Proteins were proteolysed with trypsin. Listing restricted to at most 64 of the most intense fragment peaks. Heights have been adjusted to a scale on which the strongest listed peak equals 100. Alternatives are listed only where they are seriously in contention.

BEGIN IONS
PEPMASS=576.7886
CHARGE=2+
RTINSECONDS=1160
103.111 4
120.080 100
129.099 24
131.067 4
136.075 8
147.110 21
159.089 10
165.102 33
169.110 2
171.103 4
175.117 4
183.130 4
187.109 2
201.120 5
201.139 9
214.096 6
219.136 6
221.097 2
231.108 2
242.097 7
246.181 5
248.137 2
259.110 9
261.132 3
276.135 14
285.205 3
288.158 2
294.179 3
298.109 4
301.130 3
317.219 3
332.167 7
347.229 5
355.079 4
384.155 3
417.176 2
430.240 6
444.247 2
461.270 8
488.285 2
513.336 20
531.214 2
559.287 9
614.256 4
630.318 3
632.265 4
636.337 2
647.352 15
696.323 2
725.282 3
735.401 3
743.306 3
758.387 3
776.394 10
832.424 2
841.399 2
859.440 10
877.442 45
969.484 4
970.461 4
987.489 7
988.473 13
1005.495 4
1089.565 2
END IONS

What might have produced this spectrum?
FQTEWNTVK
Assignment confidence: 99%

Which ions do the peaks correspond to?
120.080 immonium F, 147.110 y1, 246.181 y2, 248.137 a2, 259.110 b2-NH3, 276.135 b2, 301.130 internal WN, 347.229 y3, 417.176 internal TEW, 444.247 y4-NH3, 461.270 y4, 647.352 y5, 758.387 y6-H2O, 776.394 y6, 877.442 y7, 987.489 y8-H2O, 988.473 y8-NH3, 1005.495 y8

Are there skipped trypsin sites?
No site was missed.

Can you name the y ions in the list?
y1, y2, y3, y4, y5, y6, y7 and y8.

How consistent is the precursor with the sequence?
The deviation from the calculated m/z of 576.7878 is +1.3 ppm.